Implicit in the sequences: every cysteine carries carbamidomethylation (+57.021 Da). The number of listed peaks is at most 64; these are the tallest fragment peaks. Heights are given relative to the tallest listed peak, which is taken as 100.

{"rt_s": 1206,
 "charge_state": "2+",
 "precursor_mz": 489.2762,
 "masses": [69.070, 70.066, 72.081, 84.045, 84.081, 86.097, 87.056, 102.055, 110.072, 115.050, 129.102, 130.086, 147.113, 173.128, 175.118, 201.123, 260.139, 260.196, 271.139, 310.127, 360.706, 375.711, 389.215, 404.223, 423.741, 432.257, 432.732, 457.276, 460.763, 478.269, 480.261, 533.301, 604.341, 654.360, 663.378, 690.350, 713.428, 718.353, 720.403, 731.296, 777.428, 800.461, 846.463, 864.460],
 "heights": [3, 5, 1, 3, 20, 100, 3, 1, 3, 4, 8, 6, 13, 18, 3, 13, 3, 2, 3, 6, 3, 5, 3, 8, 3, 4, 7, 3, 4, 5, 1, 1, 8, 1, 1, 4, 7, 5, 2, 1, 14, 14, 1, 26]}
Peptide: ISGK[GG]M[Oxidation]ALK
Confidence in the match: high
Elemental formula: C41H76N12O13S
Matched intensity: 77%
Precursor neutral mass: 976.538 Da
Order not shown by the fragments: M5-A6
Marked peaks:
| m/z | ion |
|---|---|
| 84.081 | K-NH3 immonium |
| 86.097 | L/I immonium |
| 129.102 | y1-H2O |
| 130.086 | y1-NH3 |
| 147.113 | y1 |
| 173.128 | a2 |
| 201.123 | b2 |
| 260.196 | y2 |
| 360.706 | y5²⁺ |
| 389.215 | y6²⁺ |
| 432.732 | y7²⁺ |
| 457.276 | precursor-CH4SO²⁺ |
| 478.269 | y4 |
| 654.360 | b6-CH4SO |
| 713.428 | y6-CH4SO |
| 718.353 | b6 |
| 720.403 | y5 |
| 777.428 | y6 |
| 800.461 | y7-CH4SO |
| 864.460 | y7 |

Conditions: The biological source of the sample is Mus musculus. Protein digestion was performed with trypsin. These are HCD spectra acquired on Q Exactive.